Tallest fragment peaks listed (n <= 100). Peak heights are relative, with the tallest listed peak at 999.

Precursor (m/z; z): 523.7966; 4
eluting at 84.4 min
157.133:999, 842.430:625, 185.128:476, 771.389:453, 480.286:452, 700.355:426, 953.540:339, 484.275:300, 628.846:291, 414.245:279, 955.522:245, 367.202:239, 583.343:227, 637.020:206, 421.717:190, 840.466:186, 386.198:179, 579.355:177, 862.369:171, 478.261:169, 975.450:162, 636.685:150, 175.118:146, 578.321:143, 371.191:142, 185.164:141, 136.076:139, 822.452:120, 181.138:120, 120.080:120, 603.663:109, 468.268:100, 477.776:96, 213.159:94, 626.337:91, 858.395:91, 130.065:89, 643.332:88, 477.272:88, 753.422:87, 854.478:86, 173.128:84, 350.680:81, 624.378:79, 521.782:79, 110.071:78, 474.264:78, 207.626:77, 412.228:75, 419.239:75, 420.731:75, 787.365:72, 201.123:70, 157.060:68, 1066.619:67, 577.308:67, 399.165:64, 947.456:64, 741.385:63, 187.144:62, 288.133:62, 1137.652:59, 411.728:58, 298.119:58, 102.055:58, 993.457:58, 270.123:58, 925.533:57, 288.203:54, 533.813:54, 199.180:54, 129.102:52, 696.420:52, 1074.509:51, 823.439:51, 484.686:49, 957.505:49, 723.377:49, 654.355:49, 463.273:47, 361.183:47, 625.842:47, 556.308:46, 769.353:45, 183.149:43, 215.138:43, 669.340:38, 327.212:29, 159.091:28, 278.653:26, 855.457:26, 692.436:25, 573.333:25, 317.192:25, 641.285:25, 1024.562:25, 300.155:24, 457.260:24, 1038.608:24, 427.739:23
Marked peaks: 102.06 is Imm-E, 110.07 is Imm-H, 157.13 is a2, 175.12 is y1, 185.13 is b2, 278.65 is y4²⁺, 288.20 is y2, 327.21 is VAR internal, 350.68 is y6²⁺, 386.20 is y7²⁺, 412.23 is ARPS internal, 419.24 is y3, 421.72 is y8²⁺, 478.26 is y9²⁺, 556.31 is y4, 578.32 is y11²⁺, 603.66 is y17³⁺, 636.69 is y18³⁺, 637.02 is y18³⁺ isotope, 643.33 is y5, 700.36 is y6, 771.39 is y7, 842.43 is y8, 955.52 is y9, 1024.56 is b10, 1137.65 is b11
Ranking:
- ALVARPSLESLLAAGSHMLR (high, 99%)
PTMs: none
Molecular formula: C91H158N28O26S
Matched intensity: 43%
Cleavages seen: 13 of 19
Protein match: Trinucleotide repeat-containing gene 18 protein (TNRC18, O15417)
Location: 1411-1430
Order not shown by the fragments: A1-L2, A4-E9

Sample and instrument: Sample: Homo sapiens. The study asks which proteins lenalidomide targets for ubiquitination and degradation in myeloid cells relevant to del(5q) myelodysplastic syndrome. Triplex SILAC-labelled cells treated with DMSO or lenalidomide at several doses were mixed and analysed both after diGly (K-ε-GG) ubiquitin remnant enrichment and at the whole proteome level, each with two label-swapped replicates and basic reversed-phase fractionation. Experimental condition: extract: whole proteome; method: triplex SILAC (light/medium/heavy), basic reversed-phase fractionation, Q Exactive; silac mix: light lenalidomide 1 uM, medium lenalidomide 10 uM, heavy DMSO; fraction: 09. Cleaved with trypsin. The fragmentation method was HCD.